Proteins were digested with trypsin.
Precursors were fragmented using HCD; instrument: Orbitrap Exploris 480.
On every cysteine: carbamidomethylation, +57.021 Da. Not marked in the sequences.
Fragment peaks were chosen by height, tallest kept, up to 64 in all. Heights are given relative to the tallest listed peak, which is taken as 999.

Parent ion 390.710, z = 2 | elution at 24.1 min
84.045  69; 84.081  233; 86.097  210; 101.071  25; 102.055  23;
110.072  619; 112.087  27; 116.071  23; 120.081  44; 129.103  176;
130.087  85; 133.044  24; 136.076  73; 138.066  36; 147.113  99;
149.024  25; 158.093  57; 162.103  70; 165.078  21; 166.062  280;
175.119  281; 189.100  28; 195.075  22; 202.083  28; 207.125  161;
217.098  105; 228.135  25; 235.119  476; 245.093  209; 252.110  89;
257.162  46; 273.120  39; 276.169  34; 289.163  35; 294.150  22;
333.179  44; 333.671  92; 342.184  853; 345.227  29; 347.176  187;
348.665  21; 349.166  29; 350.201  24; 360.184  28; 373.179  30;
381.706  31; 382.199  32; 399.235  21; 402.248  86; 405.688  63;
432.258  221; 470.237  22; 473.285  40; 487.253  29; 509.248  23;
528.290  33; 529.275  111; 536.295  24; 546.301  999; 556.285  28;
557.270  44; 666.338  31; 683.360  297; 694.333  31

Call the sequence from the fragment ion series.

Converting the precursor at m/z 390.710 (2+) to neutral mass gives 779.405 Da.

y ladder, starting at 19.018 for water plus a proton, read from the C-terminus:
y1 175.119: +156.101 = R
y3 345.227: +170.108 = possibly A + V, or G + L/I
y4 432.258: +87.031 = S
y5 546.301: +114.043 = N
y6 683.360: +137.059 = H
Final y -> MH+: 97.05 = P

b-ion series, N-terminus onward, starting at 1.007 (a proton):
b2 235.119: +234.112 = possibly A + Y, or F + S, or H + P
b3 349.166: +114.047 = N

Together the steps give PHNS[170.108]R, with each open stretch written as its mass.

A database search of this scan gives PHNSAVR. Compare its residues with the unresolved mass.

The gap of 170.108 is AV, calculated 170.106.
Calculated mass 779.404 Da; observed 779.405 Da.

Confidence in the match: confident
Fragment annotation: 175.119 -> y1, 345.227 -> y3, 432.258 -> y4, 546.301 -> y5, 683.360 -> y6, 342.184 -> y6^2+, 235.119 -> b2, 349.166 -> b3, 158.093 -> y1-17, 257.162 -> y2-17, 528.290 -> y5-18, 529.275 -> y5-17, 666.338 -> y6-17, 333.179 -> y6-18^2+, 333.671 -> y6-17^2+, 207.125 -> a2, 381.706 -> p-18^2+, 382.199 -> p-17^2+, 202.083 -> int(NS), 252.110 -> int(HN), 273.120 -> int(NSA), 110.072 -> immonium H, 112.087 -> immonium R-17